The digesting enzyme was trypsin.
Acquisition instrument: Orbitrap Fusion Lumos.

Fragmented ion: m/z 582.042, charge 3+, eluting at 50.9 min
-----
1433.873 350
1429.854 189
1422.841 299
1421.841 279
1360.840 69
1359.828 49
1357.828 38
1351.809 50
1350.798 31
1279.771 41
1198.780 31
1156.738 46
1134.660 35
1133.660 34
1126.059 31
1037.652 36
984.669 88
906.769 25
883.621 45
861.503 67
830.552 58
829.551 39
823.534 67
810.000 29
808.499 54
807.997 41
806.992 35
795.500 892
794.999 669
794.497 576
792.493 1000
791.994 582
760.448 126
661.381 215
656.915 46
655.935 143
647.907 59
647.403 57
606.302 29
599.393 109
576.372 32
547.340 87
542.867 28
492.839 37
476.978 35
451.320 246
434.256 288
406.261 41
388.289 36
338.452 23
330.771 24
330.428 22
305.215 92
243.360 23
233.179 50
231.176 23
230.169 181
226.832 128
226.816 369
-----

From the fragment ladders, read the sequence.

The precursor appears at m/z 582.042 with charge 3+; its neutral mass is 1743.104 Da.

y ladder, starting at 19.018 for water plus a proton, read from the C-terminus:
y1 451.320: +432.302 = K(+304.21)
y2 883.621: +432.301 = K(+304.21)
y3 984.669: +101.048 = T
What remains between the final y ion and the whole peptide (MH+)? 759.44 = an unassigned stretch

b series read N-terminus first; origin at a proton (1.007):
b1 434.256: +433.249 = E with the terminal +304.21
b2 547.340: +113.084 = L/I
b3 661.381: +114.041 = N
b4 760.448: +99.067 = V
b5 861.503: +101.055 = T
Gap from the last b ion to MH+ - H2O: 864.60 = maybe K(+304.21) + K(+304.21)

Peptide matched to the spectrum: (+304.21)-EINVTK(+304.21)K(+304.21), computed mass 1743.108 Da. Note that the steps do not separate L from I.

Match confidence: 99%
Explained peaks: 305.215 cleaved tag; 406.261 a1; 434.256 b1; 451.320 y1; 492.839 y3++; 547.340 b2; 576.372 prec-NH3+++; 599.393 y5++; 647.403 b6++; 647.907 b6++ 13C; 655.935 y6++; 661.381 b3; 760.448 b4; 861.503 b5; 883.621 y2; 984.669 y3